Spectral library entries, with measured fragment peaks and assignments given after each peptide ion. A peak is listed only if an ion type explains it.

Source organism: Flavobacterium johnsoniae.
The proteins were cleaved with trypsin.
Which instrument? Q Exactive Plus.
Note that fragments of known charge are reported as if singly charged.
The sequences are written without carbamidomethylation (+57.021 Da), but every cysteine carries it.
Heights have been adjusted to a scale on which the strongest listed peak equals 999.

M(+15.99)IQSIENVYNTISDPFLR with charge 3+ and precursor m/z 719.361
175.119|48 <y1>
198.087|29 <int. QS-H2O>
216.097|39 <int. QS>
233.131|186 <a2>
244.094|27 <int. EN>
261.126|52 <b2>
278.113|79 <int. YN>
389.184|99 <b3>
458.209|29 <b4-H2O>
532.323|999 <y4>
571.289|31 <b5-H2O>
589.298|43 <b5>
647.346|32 <y5>
734.380|454 <y6>
832.389|73 <b7>
847.464|198 <y7>
931.456|122 <b8>
948.517|77 <y8>
1062.557|236 <y9>
1208.596|82 <y10-NH3>
Certainty: 0.99